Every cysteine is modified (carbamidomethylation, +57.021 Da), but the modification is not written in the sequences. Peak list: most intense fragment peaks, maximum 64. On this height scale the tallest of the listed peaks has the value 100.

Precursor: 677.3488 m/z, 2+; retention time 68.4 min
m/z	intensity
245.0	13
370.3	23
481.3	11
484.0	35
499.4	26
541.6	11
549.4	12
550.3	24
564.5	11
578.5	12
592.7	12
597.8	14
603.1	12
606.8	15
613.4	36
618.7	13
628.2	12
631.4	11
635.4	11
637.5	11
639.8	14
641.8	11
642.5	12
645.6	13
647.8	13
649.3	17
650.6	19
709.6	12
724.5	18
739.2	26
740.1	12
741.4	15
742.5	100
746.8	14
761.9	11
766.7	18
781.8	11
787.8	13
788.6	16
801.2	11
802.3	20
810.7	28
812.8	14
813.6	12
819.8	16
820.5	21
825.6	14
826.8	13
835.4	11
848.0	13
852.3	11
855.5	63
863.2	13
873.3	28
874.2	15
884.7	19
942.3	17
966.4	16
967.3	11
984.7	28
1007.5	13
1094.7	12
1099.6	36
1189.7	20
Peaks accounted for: 370.3 [b3]; 481.3 [b4-H2O]; 484.0 [y8-H2O++]; 499.4 [b4]; 550.3 [y9++]; 613.4 [y5]; 741.4 [b6]; 742.5 [y6]; 855.5 [y7]; 984.7 [y8]; 1007.5 [b8]; 1094.7 [b9]; 1099.6 [y9]; 1189.7 [b10-H2O]
Peptide call: [Formyl]-ILDEIEEHSIK (confidence 90%)
Mods: formylation on the N-terminus | Calculated mass: 1352.6824 Da | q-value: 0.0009 | Observed mass: 1352.683 Da | Order not shown by the fragments: I1-L2, E7-H8, I10-K11

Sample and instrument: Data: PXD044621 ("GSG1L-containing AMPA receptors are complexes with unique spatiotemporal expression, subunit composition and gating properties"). The sample was sourced from Rattus norvegicus. Recorded for this sample: material: brain membranes; extract: affinity purified protein complexes, in-gel tryptic digest. Digestion enzyme: trypsin. These spectra were measured on LTQ Orbitrap Elite. Fragment tolerance: 0.5 m/z.